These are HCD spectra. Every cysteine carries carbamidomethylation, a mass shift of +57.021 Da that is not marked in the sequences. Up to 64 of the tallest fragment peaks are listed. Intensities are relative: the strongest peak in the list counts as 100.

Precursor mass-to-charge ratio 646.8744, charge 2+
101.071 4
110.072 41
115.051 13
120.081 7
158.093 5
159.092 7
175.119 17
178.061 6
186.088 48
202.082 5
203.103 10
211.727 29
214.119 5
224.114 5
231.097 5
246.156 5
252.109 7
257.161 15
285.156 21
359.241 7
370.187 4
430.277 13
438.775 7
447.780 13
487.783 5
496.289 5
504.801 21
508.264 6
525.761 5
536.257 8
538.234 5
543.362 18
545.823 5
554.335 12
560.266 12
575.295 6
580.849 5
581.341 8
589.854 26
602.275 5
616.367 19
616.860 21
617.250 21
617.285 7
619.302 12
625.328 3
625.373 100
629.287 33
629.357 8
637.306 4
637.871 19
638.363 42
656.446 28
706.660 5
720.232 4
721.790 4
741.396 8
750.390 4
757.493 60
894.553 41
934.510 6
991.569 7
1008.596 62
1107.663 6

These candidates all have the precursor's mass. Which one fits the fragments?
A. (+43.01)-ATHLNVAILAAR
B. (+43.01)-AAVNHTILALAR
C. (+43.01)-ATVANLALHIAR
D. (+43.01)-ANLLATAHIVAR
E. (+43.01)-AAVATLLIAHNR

Option B, (+43.01)-AAVNHTILALAR. Matched b and y ion counts: 7 for A, 21 for B, 6 for C, 4 for D and 9 for E.

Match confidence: secure
Ion assignments: y(1)+ = 175.119, y(2)+ = 246.156, y(3)+ = 359.241, y(4)+ = 430.277, y(5)+ = 543.362, y(6)+ = 656.446, y(7)+ = 757.493, y(8)+ = 894.553, y(8)++ = 447.780, y(9)+ = 1008.596, y(9)++ = 504.801, y(10)+ = 1107.663, y(10)++ = 554.335, y(11)++ = 589.854, b(1)+ = 115.051, b(2)+ = 186.088, b(3)+ = 285.156, b(5)+ = 536.257, b(6)+ = 637.306, b(7)+ = 750.390, b(9)+ = 934.510, y(8)-H2O++ = 438.775, y(9)-NH3+ = 991.569, y(9)-NH3++ = 496.289, y(10)-NH3++ = 545.823, y(11)-H2O++ = 580.849, y(11)-NH3++ = 581.341, a(2)+ = 158.093, a(3)+ = 257.161, a(5)+ = 508.264, p-H2O++ = 637.871, p-NH3++ = 638.363, internal-VN = 214.119, internal-NH-CO = 224.114, internal-NH = 252.109, imm(H) = 110.072